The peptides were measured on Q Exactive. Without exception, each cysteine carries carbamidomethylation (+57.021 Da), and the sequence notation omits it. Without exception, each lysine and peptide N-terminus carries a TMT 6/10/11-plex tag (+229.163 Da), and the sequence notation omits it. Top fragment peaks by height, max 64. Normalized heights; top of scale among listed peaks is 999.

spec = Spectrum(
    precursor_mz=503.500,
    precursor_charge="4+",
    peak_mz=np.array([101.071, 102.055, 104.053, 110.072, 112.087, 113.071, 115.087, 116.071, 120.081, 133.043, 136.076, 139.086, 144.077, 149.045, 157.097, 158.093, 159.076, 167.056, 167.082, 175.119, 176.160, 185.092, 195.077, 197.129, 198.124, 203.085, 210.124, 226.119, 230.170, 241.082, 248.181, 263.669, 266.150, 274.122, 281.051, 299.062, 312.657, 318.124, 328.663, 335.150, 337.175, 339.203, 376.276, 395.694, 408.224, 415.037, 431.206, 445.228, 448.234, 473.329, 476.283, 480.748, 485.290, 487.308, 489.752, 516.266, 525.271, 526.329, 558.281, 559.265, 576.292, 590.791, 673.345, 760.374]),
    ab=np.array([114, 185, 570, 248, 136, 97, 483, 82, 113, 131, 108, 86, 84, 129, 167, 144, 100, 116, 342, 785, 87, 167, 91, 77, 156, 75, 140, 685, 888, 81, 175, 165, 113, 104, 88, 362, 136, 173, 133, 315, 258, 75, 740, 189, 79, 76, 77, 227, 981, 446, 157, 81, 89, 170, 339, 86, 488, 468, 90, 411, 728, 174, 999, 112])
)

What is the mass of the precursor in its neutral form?
The expression (m/z − 1.00728) × 4 evaluates to 2009.971 Da.

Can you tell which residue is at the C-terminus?
Residue: arginine (R).

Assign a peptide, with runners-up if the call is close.
#1 ARS(ph)PSVAAMASPQLCR | 0.98

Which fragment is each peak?
101.071 Imm-Q; 104.053 Imm-M; 112.087 Imm-R-NH3; 133.043 Imm-C(cam); 157.097 PS-CO internal; 158.093 y1-NH3; 159.076 AS internal; 167.082 PS-H2O internal; 175.119 y1; 185.092 PS internal; 198.124 PQ-CO internal; 203.085 AM internal; 226.119 PQ internal; 230.170 tag ion; 263.669 b3-H3PO4++; 274.122 LC internal; 312.657 b3++; 318.124 y2-NH3; 328.663 y5-NH3++; 335.150 y2; 337.175 y5++; 339.203 PQL internal; 395.694 b5-H2O++; 431.206 y3-NH3; 445.228 b6-H2O++; 448.234 y3; 476.283 b8-H3PO4++; 480.748 b7-H2O++; 489.752 b7++; 516.266 b8-H2O++; 525.271 b8++; 526.329 b3-H3PO4; 558.281 y4-H2O; 559.265 y4-NH3; 576.292 y4; 590.791 b9++; 673.345 y5; 760.374 y6

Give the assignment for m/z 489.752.
Peak at m/z 489.752, assigned b7++: the first 7 residues (ARSPSVA), charge 2+.

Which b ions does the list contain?
b3, b7, b8 and b9.